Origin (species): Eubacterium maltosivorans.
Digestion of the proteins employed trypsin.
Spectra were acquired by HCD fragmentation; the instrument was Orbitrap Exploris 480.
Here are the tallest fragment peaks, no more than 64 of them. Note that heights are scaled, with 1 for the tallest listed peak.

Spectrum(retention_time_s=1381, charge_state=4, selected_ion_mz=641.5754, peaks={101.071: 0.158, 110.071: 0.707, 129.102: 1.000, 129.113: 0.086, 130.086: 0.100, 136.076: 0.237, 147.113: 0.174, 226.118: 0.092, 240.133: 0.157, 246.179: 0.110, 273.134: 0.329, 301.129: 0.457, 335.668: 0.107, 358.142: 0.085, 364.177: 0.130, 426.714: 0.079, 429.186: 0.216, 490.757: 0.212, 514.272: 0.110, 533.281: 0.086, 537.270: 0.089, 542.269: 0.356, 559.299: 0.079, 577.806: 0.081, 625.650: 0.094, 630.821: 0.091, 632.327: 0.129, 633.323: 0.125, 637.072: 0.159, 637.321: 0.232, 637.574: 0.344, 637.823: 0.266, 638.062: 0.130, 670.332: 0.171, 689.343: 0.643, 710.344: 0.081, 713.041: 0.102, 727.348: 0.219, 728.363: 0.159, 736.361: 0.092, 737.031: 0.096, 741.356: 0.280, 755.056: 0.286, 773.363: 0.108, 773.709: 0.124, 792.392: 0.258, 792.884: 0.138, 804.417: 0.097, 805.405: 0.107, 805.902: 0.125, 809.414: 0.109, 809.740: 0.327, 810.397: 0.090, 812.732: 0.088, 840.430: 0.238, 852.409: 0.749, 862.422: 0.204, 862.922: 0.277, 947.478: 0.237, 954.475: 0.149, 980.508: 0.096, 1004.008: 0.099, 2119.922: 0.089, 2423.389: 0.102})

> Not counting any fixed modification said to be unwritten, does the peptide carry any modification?
No, none to report.

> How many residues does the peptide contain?
Length: 23 residues.

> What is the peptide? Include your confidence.
  HYGALQGLNKAETAEKYGEEQVK | high, 99%

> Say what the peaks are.
147.113: y1; 246.179: y2; 632.327: y5; 689.343: y6; 852.409: y7; 426.714: y7++; 980.508: y8; 490.757: y8++; 741.356: y13++; 805.405: y14++; 537.270: y14+++; 862.422: y15++; 947.478: y17++; 755.056: y21+++; 809.414: y22+++; 301.129: b2; 429.186: b4; 542.269: b5; 670.332: b6; 335.668: b6++; 727.348: b7; 364.177: b7++; 840.430: b8; 954.475: b9; 792.392: b15++; 625.650: b17+++; 773.363: b21+++; 129.102: y1-H2O; 130.086: y1-NH3; 533.281: b10-NH3++; 633.323: b12-NH3++; 273.134: a2; 514.272: a5; 637.072: prec-H2O++++; 637.321: prec-NH3++++; 101.071: imm. Q; 110.071: imm. H; 136.076: imm. Y; 637.574: prec-NH3++++ isotope; 637.823: prec-NH3++++ 2nd isotope; 805.902: y14++ isotope; 862.922: y15++ isotope

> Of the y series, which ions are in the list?
y1, y2, y5, y6, y7, y8, y13, y14, y15, y17, y21 and y22.

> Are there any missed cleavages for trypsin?
Number missed: 2, directly after K10 and K16.